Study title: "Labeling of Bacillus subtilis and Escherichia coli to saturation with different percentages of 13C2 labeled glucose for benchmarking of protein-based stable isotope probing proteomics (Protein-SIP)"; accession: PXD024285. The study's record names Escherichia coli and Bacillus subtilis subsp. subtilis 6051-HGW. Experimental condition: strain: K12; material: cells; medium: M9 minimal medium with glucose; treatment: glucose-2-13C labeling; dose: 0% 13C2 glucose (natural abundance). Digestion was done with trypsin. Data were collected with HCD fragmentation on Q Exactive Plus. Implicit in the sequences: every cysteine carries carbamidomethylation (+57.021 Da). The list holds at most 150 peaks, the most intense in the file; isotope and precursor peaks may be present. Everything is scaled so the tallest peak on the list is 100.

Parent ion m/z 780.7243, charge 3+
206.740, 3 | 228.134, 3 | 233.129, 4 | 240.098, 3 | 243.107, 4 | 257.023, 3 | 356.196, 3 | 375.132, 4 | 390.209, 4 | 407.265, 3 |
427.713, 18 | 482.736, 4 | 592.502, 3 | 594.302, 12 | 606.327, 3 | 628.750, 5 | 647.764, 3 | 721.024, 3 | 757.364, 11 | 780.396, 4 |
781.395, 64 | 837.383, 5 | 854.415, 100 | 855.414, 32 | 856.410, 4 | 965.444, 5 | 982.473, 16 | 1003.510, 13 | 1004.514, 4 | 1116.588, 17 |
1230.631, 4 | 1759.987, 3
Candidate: GKGTVSTESGVLNQQPYGFNTR (fairly high)
Mass error: +0.2 ppm; Explained intensity: 70%; Cleavages seen: 8 of 21; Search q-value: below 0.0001
Explained peaks:
  390.209 y3
  594.302 y5
  757.364 y6
  854.415 y7
  427.713 y7++
  982.473 y8
  1003.510 b11
  1116.588 b12
  1230.631 b13
  837.383 y7-NH3
  965.444 y8-NH3
  482.736 y8-H2O++
  228.134 internal-LN
  243.107 internal-NQ
  855.414 y7 isotope
  856.410 y7 2nd isotope
  1004.514 b11 isotope